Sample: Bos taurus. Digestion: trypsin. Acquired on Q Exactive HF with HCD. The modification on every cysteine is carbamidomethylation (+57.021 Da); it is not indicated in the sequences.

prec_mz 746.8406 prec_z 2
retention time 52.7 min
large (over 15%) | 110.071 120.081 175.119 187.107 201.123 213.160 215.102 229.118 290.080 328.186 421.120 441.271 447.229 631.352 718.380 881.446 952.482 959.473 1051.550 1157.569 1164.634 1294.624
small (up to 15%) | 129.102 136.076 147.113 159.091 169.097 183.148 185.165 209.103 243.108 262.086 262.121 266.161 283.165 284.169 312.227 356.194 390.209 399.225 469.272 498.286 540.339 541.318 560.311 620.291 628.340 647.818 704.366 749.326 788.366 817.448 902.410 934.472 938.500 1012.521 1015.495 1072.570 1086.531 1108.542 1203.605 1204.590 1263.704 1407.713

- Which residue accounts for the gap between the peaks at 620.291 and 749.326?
  With a residue mass of 129.043, glutamate (E) matches the gap of 129.035.

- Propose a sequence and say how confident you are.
  1. CEMIPIEWVCR	0.99

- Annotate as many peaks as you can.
    159.091 W immonium
  175.119 y_1
  262.086 a_2
  290.080 b_2
  421.120 b_3
  620.291 y_4
  749.326 y_5
  959.473 y_7
  1072.570 y_8
  1203.605 y_9
Likely also present: DIVLVAYSALGSQR/2 at m/z 746.42, with b_2 229.118, b_3 328.186, y_3 390.209, b_4 441.271, y_4 447.229, b_5 540.339, y_5 560.311, y_6 631.352, y_7 718.380, y_8 881.446, y_9 952.482, y_10 1051.550, y_11 1164.634, y_12 1263.704